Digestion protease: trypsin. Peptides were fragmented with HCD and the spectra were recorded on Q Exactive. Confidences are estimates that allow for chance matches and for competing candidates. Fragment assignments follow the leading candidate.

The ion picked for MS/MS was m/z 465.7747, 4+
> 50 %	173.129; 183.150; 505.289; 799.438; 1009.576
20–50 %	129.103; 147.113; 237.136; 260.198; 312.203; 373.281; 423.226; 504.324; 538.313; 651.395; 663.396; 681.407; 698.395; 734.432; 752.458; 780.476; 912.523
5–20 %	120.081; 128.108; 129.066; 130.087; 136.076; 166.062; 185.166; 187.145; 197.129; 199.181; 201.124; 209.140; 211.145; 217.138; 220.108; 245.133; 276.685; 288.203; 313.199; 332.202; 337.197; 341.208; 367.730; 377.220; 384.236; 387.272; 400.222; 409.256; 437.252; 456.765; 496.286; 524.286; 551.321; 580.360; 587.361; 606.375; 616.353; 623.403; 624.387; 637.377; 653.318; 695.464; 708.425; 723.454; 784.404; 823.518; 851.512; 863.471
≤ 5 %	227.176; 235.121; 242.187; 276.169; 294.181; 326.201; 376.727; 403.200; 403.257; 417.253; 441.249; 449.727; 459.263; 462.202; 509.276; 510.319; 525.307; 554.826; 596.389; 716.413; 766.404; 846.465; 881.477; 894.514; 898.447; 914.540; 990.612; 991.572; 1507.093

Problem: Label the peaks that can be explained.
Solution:
147.113  y1 +K
423.226  y3 +FE
551.321  y4 +K
698.395  y5 +F
799.438  y6 +T
400.222  y6++
912.523  y7 +I
456.765  y7++
1009.576  y8 +P
505.289  y8++
337.197  y8+++
554.826  y9++ +V
129.066  b2 +AG
384.236  b4 +VR
538.313  b6 +PG
651.395  b7 +L
326.201  b7++
376.727  b8++ +T
851.512  b9 +V
129.103  y1-H2O
130.087  y1-NH3
894.514  y7-H2O
991.572  y8-H2O
496.286  y8-H2O++
734.432  b8-H2O
417.253  b9-H2O++
510.319  a6
623.403  a7
823.518  a9
173.129  TV-CO internal
183.150  PI-CO internal
197.129  VP internal
201.124  TV internal
211.145  PI internal
276.169  FK internal
313.199  GVR internal
377.220  TFK internal
459.263  PITF internal
524.286  TFKF internal
587.361  PITFK internal
120.081  immonium F

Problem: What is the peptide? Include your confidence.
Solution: AGVRPGLTVPITFKFEK, 99%